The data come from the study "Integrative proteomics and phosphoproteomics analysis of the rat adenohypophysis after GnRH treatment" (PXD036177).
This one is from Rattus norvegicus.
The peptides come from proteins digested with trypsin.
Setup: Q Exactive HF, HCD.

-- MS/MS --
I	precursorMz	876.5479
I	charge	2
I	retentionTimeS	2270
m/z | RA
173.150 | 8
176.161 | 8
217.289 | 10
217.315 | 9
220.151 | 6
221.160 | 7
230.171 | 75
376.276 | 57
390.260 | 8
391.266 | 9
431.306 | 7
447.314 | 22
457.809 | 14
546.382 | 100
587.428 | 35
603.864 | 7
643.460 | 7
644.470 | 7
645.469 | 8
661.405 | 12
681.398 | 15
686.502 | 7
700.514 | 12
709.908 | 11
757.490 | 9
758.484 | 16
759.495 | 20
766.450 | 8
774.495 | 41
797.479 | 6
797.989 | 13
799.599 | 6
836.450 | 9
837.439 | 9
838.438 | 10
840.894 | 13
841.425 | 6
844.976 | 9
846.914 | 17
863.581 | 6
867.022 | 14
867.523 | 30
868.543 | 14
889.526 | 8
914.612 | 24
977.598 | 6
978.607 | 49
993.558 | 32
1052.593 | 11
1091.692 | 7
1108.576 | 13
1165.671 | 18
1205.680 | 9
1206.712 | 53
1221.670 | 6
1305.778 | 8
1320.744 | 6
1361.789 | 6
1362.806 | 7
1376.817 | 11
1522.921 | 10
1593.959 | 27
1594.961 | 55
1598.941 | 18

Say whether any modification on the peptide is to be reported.
Yes - a TMT 6/10/11-plex tag on the N-terminus, a TMT 6/10/11-plex tag on K1 and a TMT 6/10/11-plex tag on K9.

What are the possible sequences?
[+229.1629]-K[+229.1629]LYDIDVAK[+229.1629] - near certain

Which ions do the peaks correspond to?
cleaved tag (230.171), y1 (376.276), y2 (447.314), y3 (546.382), b1 (587.428), b6(2+) (603.864), y4 (661.405), b2 (700.514), y5 (774.495), b3 (863.581), y6 (889.526), b4 (978.607), y7 (1052.593), b5 (1091.692), y8 (1165.671), b6 (1206.712), b7 (1305.778), b8 (1376.817)

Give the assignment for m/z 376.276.
The annotation at m/z 376.276 is y1, which stands for the last residue (K), charge 1+.

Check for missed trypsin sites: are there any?
The peptide has 1, after K1.